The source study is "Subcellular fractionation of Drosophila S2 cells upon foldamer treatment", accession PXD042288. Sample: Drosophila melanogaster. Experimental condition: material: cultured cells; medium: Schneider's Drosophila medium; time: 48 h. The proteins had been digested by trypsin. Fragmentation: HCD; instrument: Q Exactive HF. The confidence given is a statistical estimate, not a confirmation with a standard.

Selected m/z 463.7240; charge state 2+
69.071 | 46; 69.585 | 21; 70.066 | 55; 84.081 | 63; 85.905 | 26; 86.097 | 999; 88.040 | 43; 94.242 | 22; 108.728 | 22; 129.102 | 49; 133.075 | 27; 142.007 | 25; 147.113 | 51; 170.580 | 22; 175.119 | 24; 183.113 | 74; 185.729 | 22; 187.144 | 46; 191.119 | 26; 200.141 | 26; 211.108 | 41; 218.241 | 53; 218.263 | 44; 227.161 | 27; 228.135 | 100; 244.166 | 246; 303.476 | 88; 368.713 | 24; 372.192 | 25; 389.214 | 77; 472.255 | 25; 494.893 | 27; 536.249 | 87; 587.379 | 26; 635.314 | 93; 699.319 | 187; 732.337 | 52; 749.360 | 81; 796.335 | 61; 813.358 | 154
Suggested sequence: INYM(ox)NQK - very high, 99%
Modified residues: oxidation on M4
Elemental formula: C39H63N11O13S
Monoisotopic mass: 925.4328 Da
Precursor mass error: +0.7 ppm
Intensity explained: 66%
Bond coverage: 5 of 6
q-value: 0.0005
Source protein: SD11922p (Spn55B, Q7JV69)
Residues: 197-203
Protein's organism: Drosophila melanogaster
Observed mass: 925.433 Da
Residues whose order the peaks leave open: N5-Q6
Fragment annotation: y1 147.11; y3 389.21; y4 536.25; y5 699.32; y6 813.36; b2 228.14; y1-H2O 129.10; y3-NH3 372.19; y4-CH4SO 472.26; y5-CH4SO 635.31; y6-CH4SO 749.36; y6-NH3 796.34; b2-NH3 211.11; a2 200.14; immonium K-NH3 84.08; immonium L/I 86.10